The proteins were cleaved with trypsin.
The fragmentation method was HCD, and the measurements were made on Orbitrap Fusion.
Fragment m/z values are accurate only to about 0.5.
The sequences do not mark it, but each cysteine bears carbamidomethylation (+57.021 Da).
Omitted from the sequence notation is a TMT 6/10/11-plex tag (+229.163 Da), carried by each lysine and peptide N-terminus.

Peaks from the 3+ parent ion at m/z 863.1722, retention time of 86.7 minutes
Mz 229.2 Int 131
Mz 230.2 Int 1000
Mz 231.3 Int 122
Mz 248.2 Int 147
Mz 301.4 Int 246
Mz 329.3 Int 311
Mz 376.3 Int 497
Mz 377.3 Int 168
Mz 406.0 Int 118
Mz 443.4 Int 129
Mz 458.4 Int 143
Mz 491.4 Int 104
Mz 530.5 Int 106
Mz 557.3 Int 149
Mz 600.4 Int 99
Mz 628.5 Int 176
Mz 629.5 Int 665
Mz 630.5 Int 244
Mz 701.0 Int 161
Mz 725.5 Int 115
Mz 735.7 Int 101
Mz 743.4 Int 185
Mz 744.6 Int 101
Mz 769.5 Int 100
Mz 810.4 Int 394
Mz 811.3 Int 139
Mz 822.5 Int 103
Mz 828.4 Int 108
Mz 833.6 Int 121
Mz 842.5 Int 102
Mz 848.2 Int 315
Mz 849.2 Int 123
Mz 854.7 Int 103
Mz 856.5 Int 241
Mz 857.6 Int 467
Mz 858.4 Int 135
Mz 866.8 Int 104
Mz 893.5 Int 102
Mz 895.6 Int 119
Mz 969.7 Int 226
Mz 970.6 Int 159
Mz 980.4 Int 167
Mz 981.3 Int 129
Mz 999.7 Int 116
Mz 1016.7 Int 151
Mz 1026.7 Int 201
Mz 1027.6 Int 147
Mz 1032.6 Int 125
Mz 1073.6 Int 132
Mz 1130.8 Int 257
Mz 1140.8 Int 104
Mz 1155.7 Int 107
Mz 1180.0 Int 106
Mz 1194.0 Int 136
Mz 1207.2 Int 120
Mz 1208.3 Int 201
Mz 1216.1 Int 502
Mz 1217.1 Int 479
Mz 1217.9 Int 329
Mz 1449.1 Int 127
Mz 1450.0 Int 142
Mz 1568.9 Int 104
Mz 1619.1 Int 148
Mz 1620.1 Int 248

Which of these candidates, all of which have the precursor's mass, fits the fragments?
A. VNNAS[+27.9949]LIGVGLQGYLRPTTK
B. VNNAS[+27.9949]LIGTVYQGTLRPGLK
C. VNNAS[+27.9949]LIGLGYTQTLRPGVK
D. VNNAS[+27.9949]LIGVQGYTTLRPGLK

Answer: C
Matched fragment ions of the b and y series: 14 for A, 14 for B, 17 for C and 14 for D.

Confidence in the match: 90%
Annotation:
m/z 301.4: a1
m/z 329.3: b1
m/z 376.3: y1
m/z 377.3: y1+i
m/z 443.4: b2
m/z 458.4: y2-17
m/z 557.3: b3
m/z 600.4: a4
m/z 628.5: b4
m/z 629.5: y4
m/z 630.5: y4+i
m/z 743.4: b5
m/z 744.6: b5+i
m/z 810.4: y13^2
m/z 856.5: b6
m/z 866.8: y14^2
m/z 969.7: b7
m/z 970.6: b7+i
m/z 980.4: b16^2 or y16^2
m/z 999.7: y7
m/z 1026.7: b8
m/z 1027.6: b8+i
m/z 1073.6: y18^2
m/z 1619.1: y13